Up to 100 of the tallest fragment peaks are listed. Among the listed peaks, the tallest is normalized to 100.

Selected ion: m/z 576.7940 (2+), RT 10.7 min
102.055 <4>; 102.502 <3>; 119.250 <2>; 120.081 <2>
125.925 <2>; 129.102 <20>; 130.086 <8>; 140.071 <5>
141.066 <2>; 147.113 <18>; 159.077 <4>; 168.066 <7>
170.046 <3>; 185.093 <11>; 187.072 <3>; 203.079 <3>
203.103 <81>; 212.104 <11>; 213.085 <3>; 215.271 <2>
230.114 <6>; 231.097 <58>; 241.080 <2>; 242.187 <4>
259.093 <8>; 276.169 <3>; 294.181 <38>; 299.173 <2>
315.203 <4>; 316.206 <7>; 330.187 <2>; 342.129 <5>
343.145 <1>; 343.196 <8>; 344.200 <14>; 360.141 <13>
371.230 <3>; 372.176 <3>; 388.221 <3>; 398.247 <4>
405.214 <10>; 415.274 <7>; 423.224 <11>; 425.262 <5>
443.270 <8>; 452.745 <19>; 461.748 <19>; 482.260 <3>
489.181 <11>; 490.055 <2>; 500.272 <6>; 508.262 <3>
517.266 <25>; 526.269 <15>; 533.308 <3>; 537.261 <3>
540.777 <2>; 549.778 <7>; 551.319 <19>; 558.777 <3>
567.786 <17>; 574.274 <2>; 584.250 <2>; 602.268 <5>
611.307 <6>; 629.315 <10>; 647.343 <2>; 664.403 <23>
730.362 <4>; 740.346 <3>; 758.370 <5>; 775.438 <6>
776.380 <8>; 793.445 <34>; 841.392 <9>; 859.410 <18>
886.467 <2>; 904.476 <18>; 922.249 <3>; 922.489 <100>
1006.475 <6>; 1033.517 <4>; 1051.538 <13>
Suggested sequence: TEEELKEFK (99%)
Formula: C51H81N11O19
Share of listed intensity explained: 78%
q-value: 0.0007
Peptide ends: one end was not made by the enzyme
Order not fixed by the main ion series: none
Peak labels: imm(E) at 102.06; imm(F) at 120.08; y1-H2O+ at 129.10; y1-NH3+ at 130.09; y1+ at 147.11; a2+ at 203.10; b2-H2O+ at 213.09; b2+ at 231.10; internal-EE-H2O at 241.08; internal-LK at 242.19; internal-EE at 259.09; y2-H2O+ at 276.17; y2+ at 294.18; b3-H2O+ at 342.13; b3+ at 360.14; internal-ELK at 371.23; internal-EEL at 372.18; y6-H2O++ at 388.22; y3-H2O+ at 405.21; y3+ at 423.22; y7-H2O++ at 452.75; y7++ at 461.75; b4+ at 489.18; internal-EELK at 500.27; y8-H2O++ at 517.27; y8++ at 526.27; y4-H2O+ at 533.31; y4+ at 551.32; prec-H2O++ at 567.79; a5+ at 574.27; b5-H2O+ at 584.25; b5+ at 602.27; y5+ at 664.40; b6+ at 730.36; y6-H2O+ at 775.44; y6+ at 793.45; b7-H2O+ at 841.39; b7+ at 859.41; y7-H2O+ at 904.48; y7+ at 922.49; b8+ at 1006.48; y8-H2O+ at 1033.52; y8+ at 1051.54

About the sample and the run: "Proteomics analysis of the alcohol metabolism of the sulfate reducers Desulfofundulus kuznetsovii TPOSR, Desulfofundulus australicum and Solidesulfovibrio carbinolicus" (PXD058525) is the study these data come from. Sample details: organism: Desulfofundulus kuznetsovii; strain: TPOSR; material: cells; genotype: wild type; treatment: electron donor: butanol; dose: 5 mM; medium: sulfate basal medium with cobalt and vitamin B12; time: mid-exponential phase; setting: 55 °C. Proteins were subjected to digestion with trypsin. Measured on Orbitrap Exploris 480 (HCD).